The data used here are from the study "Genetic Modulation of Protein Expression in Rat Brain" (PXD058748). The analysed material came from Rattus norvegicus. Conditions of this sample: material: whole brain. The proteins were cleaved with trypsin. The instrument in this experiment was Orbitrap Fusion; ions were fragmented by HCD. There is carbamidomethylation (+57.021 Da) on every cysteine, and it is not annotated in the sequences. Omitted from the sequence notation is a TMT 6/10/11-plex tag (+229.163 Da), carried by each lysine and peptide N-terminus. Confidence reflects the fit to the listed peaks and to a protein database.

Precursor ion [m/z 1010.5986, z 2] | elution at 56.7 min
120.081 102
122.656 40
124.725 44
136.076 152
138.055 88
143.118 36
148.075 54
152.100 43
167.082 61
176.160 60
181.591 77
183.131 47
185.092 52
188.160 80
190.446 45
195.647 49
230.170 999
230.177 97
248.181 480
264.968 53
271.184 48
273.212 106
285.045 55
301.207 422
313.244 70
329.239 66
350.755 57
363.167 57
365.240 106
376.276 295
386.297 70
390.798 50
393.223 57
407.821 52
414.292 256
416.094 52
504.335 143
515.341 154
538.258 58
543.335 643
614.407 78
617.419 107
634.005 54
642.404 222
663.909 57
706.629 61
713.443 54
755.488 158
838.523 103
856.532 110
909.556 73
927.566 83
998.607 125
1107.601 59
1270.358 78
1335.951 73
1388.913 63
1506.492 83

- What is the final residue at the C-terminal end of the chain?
  Lysine (K)

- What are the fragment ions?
  376.276 -> y1+ | 504.335 -> y2+ | 617.419 -> y3+ | 301.207 -> b1+ | 414.292 -> b2+ | 543.335 -> b3+ | 642.404 -> b4+ | 755.488 -> b5+ | 856.532 -> b6+ | 927.566 -> b7+ | 998.607 -> b8+ | 838.523 -> b6-H2O+ | 909.556 -> b7-H2O+ | 273.212 -> a1+ | 386.297 -> a2+ | 515.341 -> a3+ | 614.407 -> a4+ | 363.167 -> internal AYQ | 136.076 -> Y immonium | 230.170 -> whole tag

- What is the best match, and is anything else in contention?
  ALEVLTAAYQNIQK
Assignment confidence: 99%

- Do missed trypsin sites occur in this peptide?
  Count: 0.